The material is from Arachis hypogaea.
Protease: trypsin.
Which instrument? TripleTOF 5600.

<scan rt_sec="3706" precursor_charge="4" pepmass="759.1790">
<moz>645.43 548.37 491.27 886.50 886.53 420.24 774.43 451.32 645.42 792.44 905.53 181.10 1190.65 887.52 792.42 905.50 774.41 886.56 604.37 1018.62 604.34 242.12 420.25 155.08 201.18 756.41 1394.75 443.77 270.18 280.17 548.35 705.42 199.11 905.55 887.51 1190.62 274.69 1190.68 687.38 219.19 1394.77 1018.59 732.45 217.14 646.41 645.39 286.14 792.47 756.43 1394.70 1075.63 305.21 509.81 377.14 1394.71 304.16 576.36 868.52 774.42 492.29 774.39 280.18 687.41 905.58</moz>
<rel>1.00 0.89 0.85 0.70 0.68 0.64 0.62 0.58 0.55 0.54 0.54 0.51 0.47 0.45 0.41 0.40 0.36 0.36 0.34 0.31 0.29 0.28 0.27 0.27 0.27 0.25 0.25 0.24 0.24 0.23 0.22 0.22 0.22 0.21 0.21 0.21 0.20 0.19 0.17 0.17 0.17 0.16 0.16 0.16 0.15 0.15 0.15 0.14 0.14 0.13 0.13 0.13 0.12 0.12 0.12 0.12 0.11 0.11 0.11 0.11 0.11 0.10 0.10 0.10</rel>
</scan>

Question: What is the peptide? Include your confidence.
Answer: (+304.21)-DALTSLLGDFGVLMIPTVPGSPPK(+304.21) (99%)

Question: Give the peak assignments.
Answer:
  548.37 y2
  491.27 b2
  886.53 y6
  420.24 b1
  774.43 b5-H2O
  451.32 y1
  645.42 y3
  792.44 b5
  905.53 b6
  181.10 internal PT-H2O
  1190.65 b9
  604.37 b3
  1018.62 b7
  1394.75 b11
  443.77 y6^2+
  705.42 b4
  199.11 internal PT
  887.51 b6-H2O
  274.69 y2^2+
  732.45 y4
  286.14 internal LGD
  1075.63 b8
  305.21 tag ion
  377.14 internal GDFG
  576.36 a3
  868.52 y6-H2O
  687.41 b4-H2O

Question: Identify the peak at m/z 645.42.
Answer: The ion y3 gives the peak at m/z 645.42; it corresponds to the last 3 residues (PPK), charge 1+.

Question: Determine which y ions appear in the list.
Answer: y1, y2, y3, y4 and y6.